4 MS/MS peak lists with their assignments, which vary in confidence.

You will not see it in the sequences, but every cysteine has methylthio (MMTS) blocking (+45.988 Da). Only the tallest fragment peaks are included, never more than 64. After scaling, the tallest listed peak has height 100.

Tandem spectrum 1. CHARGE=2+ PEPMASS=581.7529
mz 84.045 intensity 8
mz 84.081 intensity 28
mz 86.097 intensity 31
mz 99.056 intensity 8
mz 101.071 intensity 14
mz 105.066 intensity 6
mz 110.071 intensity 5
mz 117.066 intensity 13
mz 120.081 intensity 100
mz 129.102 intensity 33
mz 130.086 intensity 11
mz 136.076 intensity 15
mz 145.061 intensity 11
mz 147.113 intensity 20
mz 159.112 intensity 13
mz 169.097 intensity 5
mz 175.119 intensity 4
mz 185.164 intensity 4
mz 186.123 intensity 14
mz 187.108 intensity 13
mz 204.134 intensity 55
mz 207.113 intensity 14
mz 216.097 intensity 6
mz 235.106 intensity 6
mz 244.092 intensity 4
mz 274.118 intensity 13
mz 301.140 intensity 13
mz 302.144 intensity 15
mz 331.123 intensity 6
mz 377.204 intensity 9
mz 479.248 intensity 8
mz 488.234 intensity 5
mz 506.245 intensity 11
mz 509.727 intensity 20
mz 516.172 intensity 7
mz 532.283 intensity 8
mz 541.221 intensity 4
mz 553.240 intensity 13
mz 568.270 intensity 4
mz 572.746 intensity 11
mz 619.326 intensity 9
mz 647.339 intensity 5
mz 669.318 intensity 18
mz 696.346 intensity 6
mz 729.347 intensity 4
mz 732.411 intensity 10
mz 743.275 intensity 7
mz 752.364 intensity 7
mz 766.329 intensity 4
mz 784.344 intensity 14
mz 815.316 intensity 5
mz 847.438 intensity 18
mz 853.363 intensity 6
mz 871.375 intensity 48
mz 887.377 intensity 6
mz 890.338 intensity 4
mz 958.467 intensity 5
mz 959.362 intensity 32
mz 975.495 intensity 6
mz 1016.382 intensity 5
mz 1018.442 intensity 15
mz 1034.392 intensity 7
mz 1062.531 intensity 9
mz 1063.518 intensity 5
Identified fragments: y1 +K (147.113), y2 +G (204.134), y7 (647.339), y8 +D[+21.9819] (784.344), y9 +S (871.375), y10 +F (1018.442), y10^2 (509.727), y11^2 +S (553.240), b2 +GS (145.061), b5 +FSD[+21.9819] (516.172), b10 (959.362), b11 +G (1016.382), y1-H2O (129.102), y1-NH3 (130.086), y2-H2O (186.123), y2-NH3 (187.108), y8-H2O (766.329), y9-H2O (853.363), b3-H2O (274.118), a2 (117.066), parent-H2O^2 (572.746), int(SF-CO) (207.113), int(SF) (235.106), imm. K-NH3 (84.081), imm. L/I (86.097), imm. F (120.081)
Best hit: GSFSDTGLGDGK with a sodium ion in place of a proton (+21.982 Da) (unlocalised)
ID confidence: good

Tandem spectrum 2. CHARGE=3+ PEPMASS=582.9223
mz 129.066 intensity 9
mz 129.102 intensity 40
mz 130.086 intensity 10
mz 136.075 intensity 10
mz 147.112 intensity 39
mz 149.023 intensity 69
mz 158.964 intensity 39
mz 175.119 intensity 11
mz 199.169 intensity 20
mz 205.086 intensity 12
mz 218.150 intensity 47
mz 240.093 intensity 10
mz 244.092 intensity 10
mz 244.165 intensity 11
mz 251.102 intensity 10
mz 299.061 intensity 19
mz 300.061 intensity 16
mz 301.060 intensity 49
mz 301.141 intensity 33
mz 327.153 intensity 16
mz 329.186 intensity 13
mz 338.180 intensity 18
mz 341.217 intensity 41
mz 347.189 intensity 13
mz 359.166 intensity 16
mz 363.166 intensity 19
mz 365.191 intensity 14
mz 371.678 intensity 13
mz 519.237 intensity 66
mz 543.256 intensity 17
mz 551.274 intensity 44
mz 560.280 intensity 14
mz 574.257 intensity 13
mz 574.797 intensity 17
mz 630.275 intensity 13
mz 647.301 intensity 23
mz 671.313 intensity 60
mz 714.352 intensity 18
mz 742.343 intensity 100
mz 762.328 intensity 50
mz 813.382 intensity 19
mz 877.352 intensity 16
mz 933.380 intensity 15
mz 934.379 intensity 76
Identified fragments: y1 +K (147.112), y2 +A (218.150), y3 +E (347.189), y5 +GD (519.237), y6 +Q (647.301), y7 +N[+0.9840] (762.328), y8 +D (877.352), y9 +G (934.379), b3 +DSR (359.166), b5 +PS (543.256), b6 +Q (671.313), b7 +A (742.343), b7^2 (371.678), b8 +A (813.382), y1-H2O (129.102), y1-NH3 (130.086), y3-H2O (329.186), y6-NH3 (630.275), b6-H2O^2 (327.153), b7-NH3^2 (363.166), a7 (714.352), int(AG) (129.066), int(N[+0.9840]Q) (244.092)
Best hit: DSRPSQAAGDN[+0.9840]QGDEAK
ID confidence: firm

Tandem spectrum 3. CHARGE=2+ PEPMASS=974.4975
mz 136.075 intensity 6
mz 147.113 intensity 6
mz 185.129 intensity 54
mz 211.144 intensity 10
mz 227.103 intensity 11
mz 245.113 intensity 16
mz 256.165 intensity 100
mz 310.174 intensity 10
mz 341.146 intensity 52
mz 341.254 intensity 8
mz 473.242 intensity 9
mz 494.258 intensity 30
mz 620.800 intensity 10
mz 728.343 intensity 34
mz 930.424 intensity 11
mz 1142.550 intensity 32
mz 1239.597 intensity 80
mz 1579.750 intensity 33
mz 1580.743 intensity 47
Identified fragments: y1 +K (147.113), y2 +Y (310.174), y3 +Y (473.242), y9 (1142.550), y10 +P (1239.597), y13 +PEN (1579.750), b2 +LA (185.129), b3 +A (256.165), int(LP) (211.144), int(PE) (227.103), int(PEN) (341.146), int(PPAID) (494.258), imm. Y (136.075), y13 iso1 (1580.743)
Best hit: LAALPENPPAIDW[+15.9949]AYYK
ID confidence: fair

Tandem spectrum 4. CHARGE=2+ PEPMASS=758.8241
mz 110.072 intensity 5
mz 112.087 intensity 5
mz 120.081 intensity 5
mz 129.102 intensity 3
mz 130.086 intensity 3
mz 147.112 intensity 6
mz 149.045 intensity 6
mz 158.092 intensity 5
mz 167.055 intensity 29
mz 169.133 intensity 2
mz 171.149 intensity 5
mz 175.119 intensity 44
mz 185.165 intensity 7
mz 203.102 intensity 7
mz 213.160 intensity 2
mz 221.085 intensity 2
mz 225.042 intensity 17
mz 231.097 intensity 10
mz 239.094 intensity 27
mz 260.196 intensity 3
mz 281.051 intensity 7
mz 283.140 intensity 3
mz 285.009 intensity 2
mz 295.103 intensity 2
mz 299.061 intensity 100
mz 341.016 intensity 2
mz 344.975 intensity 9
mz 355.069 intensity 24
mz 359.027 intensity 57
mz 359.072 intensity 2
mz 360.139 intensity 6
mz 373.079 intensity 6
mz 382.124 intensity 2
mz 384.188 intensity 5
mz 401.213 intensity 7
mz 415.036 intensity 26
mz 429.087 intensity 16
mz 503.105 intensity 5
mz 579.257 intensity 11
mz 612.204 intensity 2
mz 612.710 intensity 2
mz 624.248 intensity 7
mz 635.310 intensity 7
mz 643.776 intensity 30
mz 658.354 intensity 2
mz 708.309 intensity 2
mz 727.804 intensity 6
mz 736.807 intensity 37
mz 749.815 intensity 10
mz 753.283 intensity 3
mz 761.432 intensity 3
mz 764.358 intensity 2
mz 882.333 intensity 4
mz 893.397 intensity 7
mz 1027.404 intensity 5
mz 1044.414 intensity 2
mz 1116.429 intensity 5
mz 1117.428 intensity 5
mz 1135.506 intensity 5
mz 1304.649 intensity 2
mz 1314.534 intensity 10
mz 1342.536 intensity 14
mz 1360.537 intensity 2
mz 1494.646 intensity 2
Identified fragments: y1 +R (175.119), y3 +PE (401.213), y5 +SF (635.310), y6 +E (764.358), y7 +E (893.397), y8 +E[+21.9819] (1044.414), y9^2 +L (579.257), y10^2 +E (643.776), b2 +TE (231.097), b3 +E (360.139), b5 +LE[+21.9819] (624.248), b6 +E (753.283), b7 +E (882.333), b9 +SF (1116.429), b11 +PE (1342.536), y1-NH3 (158.092), y3-NH3 (384.188), y8-NH3 (1027.404), a2 (203.102), a11 (1314.534), parent-H2O^2 (749.815), imm. R-NH3 (112.087), imm. F (120.081), b9 iso1 (1117.428)
Best hit: TEELEEESFPER and a sodium ion in place of a proton (+21.982 Da), position not fixed by the fragments
ID confidence: good

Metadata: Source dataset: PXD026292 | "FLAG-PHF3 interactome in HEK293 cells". This one is from Homo sapiens. Sample details: strain: HEK293T; material: cells (anti-FLAG immunoprecipitate); treatment: empty vector control; time: 48 h after transfection; extract: glycine eluate, trypsin digest. The proteins had been digested by trypsin. Fragmentation: HCD; instrument: Q Exactive.